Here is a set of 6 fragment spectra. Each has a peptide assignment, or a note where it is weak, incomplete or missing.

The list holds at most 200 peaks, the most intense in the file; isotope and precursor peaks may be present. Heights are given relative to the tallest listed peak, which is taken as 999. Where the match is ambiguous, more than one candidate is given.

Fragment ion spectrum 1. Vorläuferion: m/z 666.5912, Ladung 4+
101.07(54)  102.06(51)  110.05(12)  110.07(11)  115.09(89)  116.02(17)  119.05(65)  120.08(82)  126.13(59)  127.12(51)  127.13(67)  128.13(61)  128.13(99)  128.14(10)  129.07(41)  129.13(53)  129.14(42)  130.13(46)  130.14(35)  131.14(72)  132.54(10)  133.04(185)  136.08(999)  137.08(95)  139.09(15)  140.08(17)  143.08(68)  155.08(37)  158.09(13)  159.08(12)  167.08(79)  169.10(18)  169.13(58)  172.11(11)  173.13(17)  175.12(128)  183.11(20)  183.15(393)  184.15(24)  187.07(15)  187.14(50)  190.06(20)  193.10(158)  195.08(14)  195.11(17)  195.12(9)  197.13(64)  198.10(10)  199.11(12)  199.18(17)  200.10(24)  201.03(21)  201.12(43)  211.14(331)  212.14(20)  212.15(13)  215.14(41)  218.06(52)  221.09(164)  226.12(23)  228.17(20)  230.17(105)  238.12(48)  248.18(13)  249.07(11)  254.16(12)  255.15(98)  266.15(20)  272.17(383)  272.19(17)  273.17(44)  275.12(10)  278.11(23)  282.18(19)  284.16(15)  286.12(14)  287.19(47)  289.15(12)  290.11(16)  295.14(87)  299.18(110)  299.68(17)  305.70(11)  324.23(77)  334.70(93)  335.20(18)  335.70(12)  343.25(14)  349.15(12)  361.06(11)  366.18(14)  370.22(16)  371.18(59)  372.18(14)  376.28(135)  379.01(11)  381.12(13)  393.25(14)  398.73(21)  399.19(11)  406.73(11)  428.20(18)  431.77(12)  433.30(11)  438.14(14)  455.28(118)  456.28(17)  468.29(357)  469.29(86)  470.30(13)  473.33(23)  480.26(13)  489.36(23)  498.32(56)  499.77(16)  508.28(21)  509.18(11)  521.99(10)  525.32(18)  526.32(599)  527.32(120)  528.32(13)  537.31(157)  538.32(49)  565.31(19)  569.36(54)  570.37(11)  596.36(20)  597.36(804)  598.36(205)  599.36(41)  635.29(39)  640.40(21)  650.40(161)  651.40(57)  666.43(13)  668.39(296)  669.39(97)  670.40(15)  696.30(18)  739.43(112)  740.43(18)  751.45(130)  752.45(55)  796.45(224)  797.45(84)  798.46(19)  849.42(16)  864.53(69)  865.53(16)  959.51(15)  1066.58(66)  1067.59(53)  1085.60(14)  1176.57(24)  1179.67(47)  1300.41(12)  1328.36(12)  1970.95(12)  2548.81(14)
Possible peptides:
1. [+229.1629]-GPAAAAAGYGC[+57.0215]PLLSDLTLS[+79.9663]PVPR: 99%
Order not fixed by the main ion series: P2-A3, G10-C11, P12-L17, T18-L19, P21-V22
Ions assigned:
| m/z | ion |
|---|---|
| 101.07 | int AG-CO |
| 115.09 | int AA-CO |
| 126.13 | reporter ion |
| 127.12 | reporter ion |
| 127.13 | reporter ion |
| 128.13 | reporter ion |
| 128.13 | reporter ion |
| 128.14 | reporter ion |
| 129.07 | int AG |
| 129.13 | reporter ion |
| 129.14 | reporter ion |
| 130.13 | reporter ion |
| 130.14 | reporter ion |
| 131.14 | reporter ion |
| 133.04 | imm(C(cam)) |
| 136.08 | imm(Y) |
| 137.08 | imm(Y) M+1 |
| 143.08 | int AA |
| 158.09 | y_1-NH3 |
| 169.10 | int PA |
| 169.13 | int PV-CO |
| 173.13 | int LS-CO |
| 175.12 | y_1 |
| 183.11 | int LS-H2O |
| 183.15 | int PL-CO |
| 184.15 | int PL-CO M+1 |
| 187.14 | int LT-CO |
| 190.06 | int GC[+57.0215]-CO |
| 193.10 | int GY-CO |
| 197.13 | int PV |
| 200.10 | int AAG |
| 201.12 | int LS |
| 211.14 | int PL |
| 212.15 | int PL M+1 |
| 215.14 | int LT |
| 218.06 | int GC[+57.0215] |
| 221.09 | int GY |
| 230.17 | tag ion |
| 254.16 | y_2-H2O |
| 255.15 | y_2-NH3 |
| 272.17 | y_2 |
| 273.17 | y_2 M+1 |
| 278.11 | int GYG |
| 287.19 | b_1 |
| 324.23 | int PLL |
| 349.15 | int AGYG |
| 366.18 | y_6-NH3(2+) |
| 371.18 | int C[+57.0215]PL |
| 372.18 | int C[+57.0215]PL M+1 |
| 381.12 | int YGC[+57.0215] |
| 428.20 | int GC[+57.0215]PL |
| 438.14 | int GYGC[+57.0215] |
| 455.28 | b_3 |
| 456.28 | b_3 M+1 |
| 468.29 | y_4 |
| 469.29 | y_4 M+1 |
| 470.30 | y_4 M+2 |
| 498.32 | a_4 |
| 526.32 | b_4 |
| 527.32 | b_4 M+1 |
| 528.32 | b_4 M+2 |
| 537.31 | y_5-H3PO4 |
| 538.32 | y_5-H3PO4 M+1 |
| 569.36 | a_5 |
| 570.37 | a_5 M+1 |
| 597.36 | b_5 |
| 598.36 | b_5 M+1 |
| 599.36 | b_5 M+2 |
| 635.29 | y_5 |
| 640.40 | a_6 |
| 668.39 | b_6 |
| 669.39 | b_6 M+1 |
| 670.40 | b_6 M+2 |
| 739.43 | b_7 |
| 740.43 | b_7 M+1 |
| 751.45 | y_7-H3PO4 |
| 752.45 | y_7-H3PO4 M+1 |
| 796.45 | b_8 |
| 797.45 | b_8 M+1 |
| 798.46 | b_8 M+2 |
| 849.42 | y_7 |
| 864.53 | y_8-H3PO4 |
| 865.53 | y_8-H3PO4 M+1 |
| 959.51 | b_9 |
| 1066.58 | y_10-H3PO4 |
| 1067.59 | y_10-H3PO4 M+1 |
| 1176.57 | b_11 |
| 1179.67 | y_11-H3PO4 |

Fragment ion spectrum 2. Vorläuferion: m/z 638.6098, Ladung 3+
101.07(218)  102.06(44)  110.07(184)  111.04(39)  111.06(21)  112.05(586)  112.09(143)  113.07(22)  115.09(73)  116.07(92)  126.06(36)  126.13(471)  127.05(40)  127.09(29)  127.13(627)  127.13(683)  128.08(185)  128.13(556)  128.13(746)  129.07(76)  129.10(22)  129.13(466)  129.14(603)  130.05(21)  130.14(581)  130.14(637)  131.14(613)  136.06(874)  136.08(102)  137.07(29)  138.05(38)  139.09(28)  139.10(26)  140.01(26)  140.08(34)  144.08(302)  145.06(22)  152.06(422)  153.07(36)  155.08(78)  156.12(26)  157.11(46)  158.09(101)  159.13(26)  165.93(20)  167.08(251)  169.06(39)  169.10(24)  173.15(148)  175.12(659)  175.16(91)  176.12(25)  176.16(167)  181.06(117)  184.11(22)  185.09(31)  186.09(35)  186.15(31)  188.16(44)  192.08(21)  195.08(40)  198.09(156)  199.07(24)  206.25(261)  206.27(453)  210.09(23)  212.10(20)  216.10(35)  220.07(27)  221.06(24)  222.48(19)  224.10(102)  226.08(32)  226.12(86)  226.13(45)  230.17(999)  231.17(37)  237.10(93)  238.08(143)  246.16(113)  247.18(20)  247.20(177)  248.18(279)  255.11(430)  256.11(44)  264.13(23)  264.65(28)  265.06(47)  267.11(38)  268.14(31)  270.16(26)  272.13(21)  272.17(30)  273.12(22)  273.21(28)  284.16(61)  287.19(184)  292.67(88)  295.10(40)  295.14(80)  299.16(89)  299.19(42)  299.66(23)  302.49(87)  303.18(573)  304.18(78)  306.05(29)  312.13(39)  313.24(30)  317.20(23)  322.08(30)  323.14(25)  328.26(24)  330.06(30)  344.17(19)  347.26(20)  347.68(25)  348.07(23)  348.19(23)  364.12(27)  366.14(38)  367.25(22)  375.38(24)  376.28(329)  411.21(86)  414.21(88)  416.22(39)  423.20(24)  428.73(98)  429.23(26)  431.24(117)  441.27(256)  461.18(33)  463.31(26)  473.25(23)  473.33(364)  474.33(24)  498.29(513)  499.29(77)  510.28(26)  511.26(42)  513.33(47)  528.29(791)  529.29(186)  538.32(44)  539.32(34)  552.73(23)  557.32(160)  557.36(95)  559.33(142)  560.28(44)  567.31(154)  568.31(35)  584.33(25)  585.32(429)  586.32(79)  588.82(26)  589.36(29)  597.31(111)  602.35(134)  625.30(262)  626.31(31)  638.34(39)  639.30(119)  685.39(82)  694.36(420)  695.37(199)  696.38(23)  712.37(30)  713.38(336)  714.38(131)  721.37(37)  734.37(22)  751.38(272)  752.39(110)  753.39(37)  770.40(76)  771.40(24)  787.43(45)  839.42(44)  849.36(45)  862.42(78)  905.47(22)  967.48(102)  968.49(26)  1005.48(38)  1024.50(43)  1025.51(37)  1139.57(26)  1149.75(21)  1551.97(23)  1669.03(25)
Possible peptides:
1. [+229.1629]-GPGGSQGS[+79.9663]QGPS[+79.9663]PQGAR: 99%
Order not fixed by the main ion series: P2-G3, S8-Q9, G10-S12
Ions assigned:
| m/z | ion |
|---|---|
| 101.07 | imm(Q) |
| 112.09 | imm(R-NH3) |
| 126.13 | reporter ion |
| 127.13 | reporter ion |
| 127.13 | reporter ion |
| 128.13 | reporter ion |
| 128.13 | reporter ion |
| 129.13 | reporter ion |
| 129.14 | reporter ion |
| 130.14 | reporter ion |
| 130.14 | reporter ion |
| 131.14 | reporter ion |
| 157.11 | y_1-H2O |
| 158.09 | y_1-NH3 |
| 175.12 | y_1 |
| 176.12 | y_1 M+1 |
| 212.10 | int PGG |
| 230.17 | tag ion |
| 231.17 | tag ion M+1 |
| 246.16 | y_2 |
| 255.11 | int GSQ-H2O |
| 256.11 | int GSQ-H2O M+1 |
| 264.65 | y_5(2+) |
| 273.12 | int GSQ |
| 287.19 | b_1 |
| 299.16 | y_6-H3PO4(2+) |
| 299.66 | y_6-H3PO4(2+) M+1 |
| 303.18 | y_3 |
| 304.18 | y_3 M+1 |
| 322.08 | int GPS[+79.9663] |
| 347.68 | y_7-H3PO4(2+) |
| 414.21 | y_4-NH3 |
| 431.24 | y_4 |
| 441.27 | b_3 |
| 498.29 | b_4 |
| 499.29 | b_4 M+1 |
| 511.26 | y_5-NH3 |
| 528.29 | y_5 |
| 529.29 | y_5 M+1 |
| 557.32 | a_5 |
| 567.31 | b_5-H2O |
| 568.31 | b_5-H2O M+1 |
| 585.32 | b_5 |
| 586.32 | b_5 M+1 |
| 597.31 | y_6-H3PO4 |
| 685.39 | a_6 |
| 694.36 | y_7-H3PO4 |
| 695.37 | y_7-H3PO4 M+1 |
| 696.38 | y_7-H3PO4 M+2 |
| 713.38 | b_6 |
| 714.38 | b_6 M+1 |
| 751.38 | y_8-H3PO4 |
| 752.39 | y_8-H3PO4 M+1 |
| 753.39 | y_8-H3PO4 M+2 |
| 770.40 | b_7 |
| 771.40 | b_7 M+1 |
| 839.42 | b_8-H3PO4 |
| 849.36 | y_8 |
| 967.48 | b_9-H3PO4 |
| 968.49 | b_9-H3PO4 M+1 |
| 1024.50 | b_10-H3PO4 |
| 1025.51 | b_10-H3PO4 M+1 |

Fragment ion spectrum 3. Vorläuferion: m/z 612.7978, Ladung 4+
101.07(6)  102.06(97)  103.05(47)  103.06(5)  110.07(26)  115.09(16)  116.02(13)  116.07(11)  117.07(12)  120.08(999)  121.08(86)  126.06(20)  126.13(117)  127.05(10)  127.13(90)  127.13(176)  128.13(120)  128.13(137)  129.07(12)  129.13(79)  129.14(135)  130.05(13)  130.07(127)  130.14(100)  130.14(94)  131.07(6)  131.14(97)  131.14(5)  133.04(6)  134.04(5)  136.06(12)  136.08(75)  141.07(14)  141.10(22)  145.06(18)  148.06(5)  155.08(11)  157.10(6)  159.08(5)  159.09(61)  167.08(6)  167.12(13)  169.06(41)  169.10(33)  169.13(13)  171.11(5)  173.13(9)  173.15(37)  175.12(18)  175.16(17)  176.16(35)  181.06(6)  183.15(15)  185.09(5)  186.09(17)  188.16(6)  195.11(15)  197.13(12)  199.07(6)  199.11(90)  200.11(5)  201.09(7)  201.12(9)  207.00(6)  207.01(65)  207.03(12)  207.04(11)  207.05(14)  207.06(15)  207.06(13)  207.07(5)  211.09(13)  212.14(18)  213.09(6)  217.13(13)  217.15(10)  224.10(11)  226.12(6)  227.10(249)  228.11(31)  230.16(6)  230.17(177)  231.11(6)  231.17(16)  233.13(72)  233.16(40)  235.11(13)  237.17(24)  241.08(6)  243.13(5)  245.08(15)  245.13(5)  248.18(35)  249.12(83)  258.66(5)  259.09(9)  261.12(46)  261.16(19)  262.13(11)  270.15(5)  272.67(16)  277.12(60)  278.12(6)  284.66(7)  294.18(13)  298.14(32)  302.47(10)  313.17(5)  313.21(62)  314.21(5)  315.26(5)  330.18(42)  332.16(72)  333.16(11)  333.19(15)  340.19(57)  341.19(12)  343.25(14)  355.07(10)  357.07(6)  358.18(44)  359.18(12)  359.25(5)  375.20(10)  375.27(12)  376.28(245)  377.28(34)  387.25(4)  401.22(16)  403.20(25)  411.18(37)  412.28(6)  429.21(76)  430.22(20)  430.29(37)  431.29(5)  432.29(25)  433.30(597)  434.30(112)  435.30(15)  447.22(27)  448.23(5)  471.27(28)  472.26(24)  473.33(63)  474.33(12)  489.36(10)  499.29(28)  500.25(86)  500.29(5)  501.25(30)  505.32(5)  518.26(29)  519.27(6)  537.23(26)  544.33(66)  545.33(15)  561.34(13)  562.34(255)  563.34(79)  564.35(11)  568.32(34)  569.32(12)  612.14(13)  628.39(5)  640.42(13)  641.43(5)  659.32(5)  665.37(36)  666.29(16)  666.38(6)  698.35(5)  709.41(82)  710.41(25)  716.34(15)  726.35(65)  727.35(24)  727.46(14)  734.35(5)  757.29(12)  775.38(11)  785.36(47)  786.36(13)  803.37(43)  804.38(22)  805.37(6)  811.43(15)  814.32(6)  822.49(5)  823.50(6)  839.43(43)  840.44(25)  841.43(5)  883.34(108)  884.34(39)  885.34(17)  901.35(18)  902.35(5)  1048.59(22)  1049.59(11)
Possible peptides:
1. [+229.1629]-T[+79.9663]WC[+57.0215]GSPPYAAPELFEGK[+229.1629]: 95%
2. [+229.1629]-TWC[+57.0215]GS[+79.9663]PPYAAPELFEGK[+229.1629]: 5%
Localization is not certain.
Order not fixed by the main ion series: W2-C3, P6-A10, P11-E12
Ions assigned (first sequence):
| m/z | ion |
|---|---|
| 102.06 | imm(E) |
| 103.06 | imm(E) M+1 |
| 117.07 | int GS-CO |
| 120.08 | imm(F) |
| 121.08 | imm(F) M+1 |
| 126.13 | reporter ion |
| 127.05 | int GS-H2O |
| 127.13 | reporter ion |
| 127.13 | reporter ion |
| 128.13 | reporter ion |
| 128.13 | reporter ion |
| 129.13 | reporter ion |
| 129.14 | reporter ion |
| 130.14 | reporter ion |
| 130.14 | reporter ion |
| 131.14 | reporter ion |
| 131.14 | reporter ion |
| 133.04 | imm(C(cam)) |
| 136.08 | imm(Y) |
| 141.10 | int AP-CO |
| 145.06 | int GS |
| 157.10 | int SP-CO |
| 159.09 | imm(W) |
| 167.08 | int SP-H2O |
| 167.12 | int PP-CO |
| 169.10 | int AP |
| 185.09 | int SP |
| 195.11 | int PP |
| 199.11 | int PE-CO |
| 200.11 | int PE-CO M+1 |
| 217.15 | y_2(2+) |
| 227.10 | int PE |
| 228.11 | int PE M+1 |
| 230.17 | tag ion |
| 231.17 | tag ion M+1 |
| 233.13 | int PY-CO |
| 233.16 | int LF-CO |
| 235.11 | int YA |
| 243.13 | int EL |
| 249.12 | int FE-CO |
| 261.12 | int PY |
| 261.16 | int LF |
| 262.13 | int PY M+1 |
| 272.67 | y_3-H2O(2+) |
| 277.12 | int FE |
| 278.12 | int FE M+1 |
| 298.14 | int APE |
| 332.16 | int PYA |
| 333.16 | int PYA M+1 |
| 340.19 | int PEL |
| 341.19 | int PEL M+1 |
| 358.18 | int PPY |
| 359.18 | int PPY M+1 |
| 359.25 | y_1-NH3 |
| 376.28 | y_1 |
| 377.28 | y_1 M+1 |
| 403.20 | int PYAA |
| 411.18 | b_1 |
| 429.21 | int PPYA |
| 430.22 | int PPYA M+1 |
| 433.30 | y_2 |
| 434.30 | y_2 M+1 |
| 435.30 | y_2 M+2 |
| 447.22 | int LFEG |
| 448.23 | int LFEG M+1 |
| 499.29 | b_2-H3PO4 |
| 500.25 | int PPYAA |
| 500.29 | b_2-H3PO4 M+1 |
| 501.25 | int PPYAA M+1 |
| 544.33 | y_3-H2O |
| 545.33 | y_3-H2O M+1 |
| 562.34 | y_3 |
| 563.34 | y_3 M+1 |
| 564.35 | y_3 M+2 |
| 659.32 | b_3-H3PO4 |
| 709.41 | y_4 |
| 710.41 | y_4 M+1 |
| 716.34 | b_4-H3PO4 |
| 757.29 | b_3 |
| 803.37 | b_5-H3PO4 |
| 804.38 | b_5-H3PO4 M+1 |
| 805.37 | b_5-H3PO4 M+2 |
| 814.32 | b_4 |
| 822.49 | y_5 |
| 883.34 | b_5-H2O |
| 884.34 | b_5-H2O M+1 |
| 885.34 | b_5-H2O M+2 |
| 901.35 | b_5 |
| 902.35 | b_5 M+1 |
| 1048.59 | y_7 |
| 1049.59 | y_7 M+1 |

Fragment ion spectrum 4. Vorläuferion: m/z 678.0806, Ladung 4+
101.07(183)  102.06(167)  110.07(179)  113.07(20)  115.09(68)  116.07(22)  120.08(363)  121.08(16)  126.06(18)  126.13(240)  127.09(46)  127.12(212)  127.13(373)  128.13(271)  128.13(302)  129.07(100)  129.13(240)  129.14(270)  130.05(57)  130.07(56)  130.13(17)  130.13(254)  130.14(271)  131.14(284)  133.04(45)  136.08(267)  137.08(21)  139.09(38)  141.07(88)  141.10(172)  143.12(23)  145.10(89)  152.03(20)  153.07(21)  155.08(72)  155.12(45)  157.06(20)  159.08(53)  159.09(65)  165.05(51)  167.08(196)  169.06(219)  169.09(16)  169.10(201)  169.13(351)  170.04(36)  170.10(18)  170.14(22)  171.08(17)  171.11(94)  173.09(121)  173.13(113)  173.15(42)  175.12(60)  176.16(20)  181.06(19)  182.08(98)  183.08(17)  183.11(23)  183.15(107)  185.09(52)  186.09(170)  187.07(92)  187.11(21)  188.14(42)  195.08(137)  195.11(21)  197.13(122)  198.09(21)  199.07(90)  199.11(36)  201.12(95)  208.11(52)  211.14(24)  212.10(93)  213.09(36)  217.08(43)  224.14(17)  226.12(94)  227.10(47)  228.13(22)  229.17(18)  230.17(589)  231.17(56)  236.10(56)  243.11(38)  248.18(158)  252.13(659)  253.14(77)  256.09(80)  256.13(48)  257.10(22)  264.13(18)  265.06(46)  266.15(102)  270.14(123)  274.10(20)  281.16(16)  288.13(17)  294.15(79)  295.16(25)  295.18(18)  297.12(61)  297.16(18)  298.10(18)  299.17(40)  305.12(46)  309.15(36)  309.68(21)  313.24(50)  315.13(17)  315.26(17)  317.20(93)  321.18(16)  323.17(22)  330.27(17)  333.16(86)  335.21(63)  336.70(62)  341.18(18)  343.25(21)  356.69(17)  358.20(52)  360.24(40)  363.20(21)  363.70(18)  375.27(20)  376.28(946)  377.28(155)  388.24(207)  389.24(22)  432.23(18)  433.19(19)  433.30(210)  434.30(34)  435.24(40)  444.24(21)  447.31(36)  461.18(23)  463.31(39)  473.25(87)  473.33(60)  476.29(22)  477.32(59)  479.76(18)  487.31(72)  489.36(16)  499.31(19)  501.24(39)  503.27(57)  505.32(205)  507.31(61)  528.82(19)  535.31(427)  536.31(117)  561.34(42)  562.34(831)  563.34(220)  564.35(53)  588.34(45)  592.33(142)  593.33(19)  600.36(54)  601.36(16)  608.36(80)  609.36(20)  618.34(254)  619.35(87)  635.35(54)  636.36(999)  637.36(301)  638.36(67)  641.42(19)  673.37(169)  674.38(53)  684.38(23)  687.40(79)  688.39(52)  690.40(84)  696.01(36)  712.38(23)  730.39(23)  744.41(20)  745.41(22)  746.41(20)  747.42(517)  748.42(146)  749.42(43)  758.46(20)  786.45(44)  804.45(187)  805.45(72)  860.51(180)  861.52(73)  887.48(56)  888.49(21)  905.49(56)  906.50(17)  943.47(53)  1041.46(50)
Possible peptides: no confident match

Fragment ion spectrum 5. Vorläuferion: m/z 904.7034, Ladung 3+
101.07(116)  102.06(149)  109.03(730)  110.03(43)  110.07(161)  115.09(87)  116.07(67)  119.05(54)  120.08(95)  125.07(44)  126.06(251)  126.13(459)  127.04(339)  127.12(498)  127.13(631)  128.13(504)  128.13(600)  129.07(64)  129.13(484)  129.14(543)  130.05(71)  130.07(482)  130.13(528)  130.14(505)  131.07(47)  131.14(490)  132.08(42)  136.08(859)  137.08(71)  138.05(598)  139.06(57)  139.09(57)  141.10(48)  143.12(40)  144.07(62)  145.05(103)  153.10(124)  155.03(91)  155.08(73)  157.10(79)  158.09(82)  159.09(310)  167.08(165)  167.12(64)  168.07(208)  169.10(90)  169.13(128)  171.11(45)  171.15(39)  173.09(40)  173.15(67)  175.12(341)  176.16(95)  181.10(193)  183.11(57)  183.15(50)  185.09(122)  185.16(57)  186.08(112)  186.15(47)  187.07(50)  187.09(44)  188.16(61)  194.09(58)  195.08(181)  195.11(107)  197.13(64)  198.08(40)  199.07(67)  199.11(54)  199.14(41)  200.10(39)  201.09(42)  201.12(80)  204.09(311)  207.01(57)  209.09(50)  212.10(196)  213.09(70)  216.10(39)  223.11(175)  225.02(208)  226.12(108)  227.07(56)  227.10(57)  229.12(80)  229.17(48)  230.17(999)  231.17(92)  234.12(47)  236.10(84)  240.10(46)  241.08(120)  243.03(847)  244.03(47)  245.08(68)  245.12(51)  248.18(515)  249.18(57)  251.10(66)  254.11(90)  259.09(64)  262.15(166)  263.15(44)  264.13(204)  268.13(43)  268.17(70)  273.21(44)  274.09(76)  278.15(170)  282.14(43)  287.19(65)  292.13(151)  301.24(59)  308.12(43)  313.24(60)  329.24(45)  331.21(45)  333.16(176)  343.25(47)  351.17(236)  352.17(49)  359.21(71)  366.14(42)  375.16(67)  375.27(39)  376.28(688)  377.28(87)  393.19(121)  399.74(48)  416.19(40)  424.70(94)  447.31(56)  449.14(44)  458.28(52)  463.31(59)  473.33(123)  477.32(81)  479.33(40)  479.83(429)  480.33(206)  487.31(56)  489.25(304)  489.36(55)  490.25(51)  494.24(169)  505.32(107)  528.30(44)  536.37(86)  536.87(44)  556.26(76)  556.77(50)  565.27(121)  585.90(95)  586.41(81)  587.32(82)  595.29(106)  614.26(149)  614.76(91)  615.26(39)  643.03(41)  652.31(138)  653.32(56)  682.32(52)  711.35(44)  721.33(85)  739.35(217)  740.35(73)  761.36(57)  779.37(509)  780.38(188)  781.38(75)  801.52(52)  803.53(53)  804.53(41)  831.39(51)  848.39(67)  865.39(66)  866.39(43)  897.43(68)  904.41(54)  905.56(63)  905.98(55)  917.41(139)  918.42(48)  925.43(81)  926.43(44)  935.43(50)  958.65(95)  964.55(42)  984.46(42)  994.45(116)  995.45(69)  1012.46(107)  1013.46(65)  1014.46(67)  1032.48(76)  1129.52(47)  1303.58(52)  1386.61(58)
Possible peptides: not identified

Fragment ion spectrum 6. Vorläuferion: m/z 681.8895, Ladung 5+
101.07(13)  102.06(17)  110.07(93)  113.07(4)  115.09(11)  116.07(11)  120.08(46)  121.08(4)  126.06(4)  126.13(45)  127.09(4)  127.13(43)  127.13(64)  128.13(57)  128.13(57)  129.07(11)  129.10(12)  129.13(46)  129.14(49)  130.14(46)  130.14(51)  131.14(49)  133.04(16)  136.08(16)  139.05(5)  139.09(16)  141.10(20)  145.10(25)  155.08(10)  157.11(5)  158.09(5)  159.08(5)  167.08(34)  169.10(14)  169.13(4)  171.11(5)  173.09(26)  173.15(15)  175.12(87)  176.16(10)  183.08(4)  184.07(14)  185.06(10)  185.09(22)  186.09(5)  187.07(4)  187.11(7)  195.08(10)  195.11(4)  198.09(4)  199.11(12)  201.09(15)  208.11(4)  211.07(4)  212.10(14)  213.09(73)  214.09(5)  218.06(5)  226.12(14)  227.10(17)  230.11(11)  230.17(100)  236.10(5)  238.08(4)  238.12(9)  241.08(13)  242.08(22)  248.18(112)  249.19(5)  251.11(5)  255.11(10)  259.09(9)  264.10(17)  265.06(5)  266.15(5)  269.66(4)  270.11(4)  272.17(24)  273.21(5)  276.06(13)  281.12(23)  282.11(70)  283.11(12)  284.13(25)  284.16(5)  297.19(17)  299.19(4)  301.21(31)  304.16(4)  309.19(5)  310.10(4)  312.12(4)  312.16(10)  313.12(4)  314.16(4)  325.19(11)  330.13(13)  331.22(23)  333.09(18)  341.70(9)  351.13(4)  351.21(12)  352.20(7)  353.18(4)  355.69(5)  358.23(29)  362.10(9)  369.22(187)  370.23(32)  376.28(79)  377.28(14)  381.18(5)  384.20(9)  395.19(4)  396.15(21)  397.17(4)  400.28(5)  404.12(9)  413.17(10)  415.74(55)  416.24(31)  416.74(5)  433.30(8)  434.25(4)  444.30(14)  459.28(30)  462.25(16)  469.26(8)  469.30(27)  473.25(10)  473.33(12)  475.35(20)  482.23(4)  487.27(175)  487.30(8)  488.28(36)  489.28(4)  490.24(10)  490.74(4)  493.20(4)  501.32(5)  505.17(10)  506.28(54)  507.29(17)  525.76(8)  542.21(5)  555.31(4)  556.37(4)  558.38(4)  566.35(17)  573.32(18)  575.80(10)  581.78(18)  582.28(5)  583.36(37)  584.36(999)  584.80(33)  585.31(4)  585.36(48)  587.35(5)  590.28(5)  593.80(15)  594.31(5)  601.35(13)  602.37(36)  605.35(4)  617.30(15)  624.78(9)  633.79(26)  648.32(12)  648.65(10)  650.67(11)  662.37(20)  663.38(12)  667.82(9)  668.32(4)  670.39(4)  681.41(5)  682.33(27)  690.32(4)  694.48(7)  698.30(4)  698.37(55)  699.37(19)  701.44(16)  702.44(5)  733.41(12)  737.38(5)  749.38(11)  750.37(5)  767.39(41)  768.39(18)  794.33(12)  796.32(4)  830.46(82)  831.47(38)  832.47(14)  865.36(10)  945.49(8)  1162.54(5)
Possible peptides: none found

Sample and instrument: The biological source of the sample is Homo sapiens. The study examines how estrogen signaling in breast cancer cells acts upstream and downstream of mTORC1 by comparing phosphoproteomes of cells treated with estrogen alone or with estrogen plus the mTOR inhibitor rapamycin. The samples were TMT-labelled and pooled, and each run holds all conditions mixed. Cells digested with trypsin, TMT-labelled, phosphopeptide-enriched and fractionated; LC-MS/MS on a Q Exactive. The measurements were made on Q Exactive.